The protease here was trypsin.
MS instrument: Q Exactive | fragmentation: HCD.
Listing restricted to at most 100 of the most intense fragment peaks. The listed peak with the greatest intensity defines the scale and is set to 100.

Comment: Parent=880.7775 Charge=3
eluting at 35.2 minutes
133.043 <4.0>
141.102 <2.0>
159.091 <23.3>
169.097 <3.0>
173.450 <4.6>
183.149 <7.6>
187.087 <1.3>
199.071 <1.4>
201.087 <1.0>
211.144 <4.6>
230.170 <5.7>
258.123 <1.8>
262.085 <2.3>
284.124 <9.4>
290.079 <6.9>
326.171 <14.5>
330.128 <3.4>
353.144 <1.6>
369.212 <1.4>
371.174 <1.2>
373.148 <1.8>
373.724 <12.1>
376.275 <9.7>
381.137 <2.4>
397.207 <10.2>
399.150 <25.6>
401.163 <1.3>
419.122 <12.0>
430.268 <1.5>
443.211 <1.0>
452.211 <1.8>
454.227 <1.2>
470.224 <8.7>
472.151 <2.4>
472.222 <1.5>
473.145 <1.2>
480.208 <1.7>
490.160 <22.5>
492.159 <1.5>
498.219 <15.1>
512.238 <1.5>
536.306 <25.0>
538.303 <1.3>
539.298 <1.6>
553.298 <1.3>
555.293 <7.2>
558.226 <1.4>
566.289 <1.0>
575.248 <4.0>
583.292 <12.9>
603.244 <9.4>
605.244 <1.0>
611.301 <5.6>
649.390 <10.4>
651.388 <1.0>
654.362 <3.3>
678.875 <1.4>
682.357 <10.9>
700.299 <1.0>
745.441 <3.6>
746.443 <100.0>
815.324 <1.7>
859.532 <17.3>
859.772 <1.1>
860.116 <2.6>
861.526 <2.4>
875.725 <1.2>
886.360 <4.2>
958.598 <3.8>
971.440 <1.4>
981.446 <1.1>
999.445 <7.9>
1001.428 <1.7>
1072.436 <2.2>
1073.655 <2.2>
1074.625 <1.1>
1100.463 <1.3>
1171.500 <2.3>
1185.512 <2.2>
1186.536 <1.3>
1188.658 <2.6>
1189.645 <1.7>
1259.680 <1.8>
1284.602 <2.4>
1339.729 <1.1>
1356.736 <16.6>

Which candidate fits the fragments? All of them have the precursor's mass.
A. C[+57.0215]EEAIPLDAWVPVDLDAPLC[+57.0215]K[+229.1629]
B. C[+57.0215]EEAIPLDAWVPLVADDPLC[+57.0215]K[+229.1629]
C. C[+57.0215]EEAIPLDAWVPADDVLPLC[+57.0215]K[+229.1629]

Candidate C. b and y ions matched in the spectrum: 16 for A, 16 for B and 20 for C.

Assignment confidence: 99%
Marked peaks: 376.275 y1, 536.306 y2, 649.390 y3, 746.443 y4, 373.724 y4++, 859.532 y5, 430.268 y5++, 958.598 y6, 1188.658 y8, 1259.680 y9, 1356.736 y10, 678.875 y10++, 290.079 b2, 419.122 b3, 490.160 b4, 603.244 b5, 700.299 b6, 999.445 b9, 1185.512 b10, 1284.602 b11, 472.151 b4-H2O, 133.043 a1, 262.085 a2, 575.248 a5, 141.102 int PA-CO, 169.097 int PA, 183.149 int IP-CO, 201.087 int EA, 211.144 int IP, 258.123 int AW, 284.124 int PAD, 326.171 int PLD, 330.128 int EEA, 371.174 int PLC[+57.0215], 373.148 int DAW, 397.207 int PLDA, 399.150 int PADD, 443.211 int EEAI, 472.222 int DAWV, 498.219 int PADDV, 611.301 int PADDVL, 682.357 int PLDAWV, 159.091 immonium W, 230.170 tag ion